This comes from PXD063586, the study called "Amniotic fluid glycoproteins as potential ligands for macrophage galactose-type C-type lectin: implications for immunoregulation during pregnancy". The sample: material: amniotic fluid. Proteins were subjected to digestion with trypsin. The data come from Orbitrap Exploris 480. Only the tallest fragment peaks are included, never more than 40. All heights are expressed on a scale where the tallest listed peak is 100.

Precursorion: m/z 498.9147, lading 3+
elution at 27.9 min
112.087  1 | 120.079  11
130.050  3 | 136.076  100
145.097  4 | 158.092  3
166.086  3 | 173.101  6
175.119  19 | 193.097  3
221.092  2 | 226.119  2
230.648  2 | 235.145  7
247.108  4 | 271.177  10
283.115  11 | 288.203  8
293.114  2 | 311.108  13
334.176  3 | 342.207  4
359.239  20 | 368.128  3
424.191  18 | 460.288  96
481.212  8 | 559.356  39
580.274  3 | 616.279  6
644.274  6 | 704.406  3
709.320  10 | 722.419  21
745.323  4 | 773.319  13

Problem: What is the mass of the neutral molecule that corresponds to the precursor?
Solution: The neutral mass is 1493.722 Da, from (m/z − 1.00728) × 3.

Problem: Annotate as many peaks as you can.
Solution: y(1) +R (175.119) | y(2) +I (288.203) | y(3) +A (359.239) | y(4) +T (460.288) | y(4)^2 (230.648) | y(5) +V (559.356) | y(6) +Y (722.419) | b(2) +M[Oxidation]Y (311.108) | b(3) +L (424.191) | b(4) +G (481.212) | b(5) +Y (644.274) | b(6) +E (773.319) | y(1)-17 (158.092) | y(2)-17 (271.177) | y(6)-18 (704.406) | b(2)-64 (247.108) | b(5)-64 (580.274) | b(6)-64 (709.320) | a(2) (283.115) | a(5) (616.279) | a(6) (745.323) | int(GY-28) (193.097) | int(GY) (221.092) | int(YE) (293.114) | int(YLG) (334.176) | immonium R-17 (112.087) | immonium Y (136.076)

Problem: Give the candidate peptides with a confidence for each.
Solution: M[Oxidation]YLGYEYVTAIR
Conf.: 0.99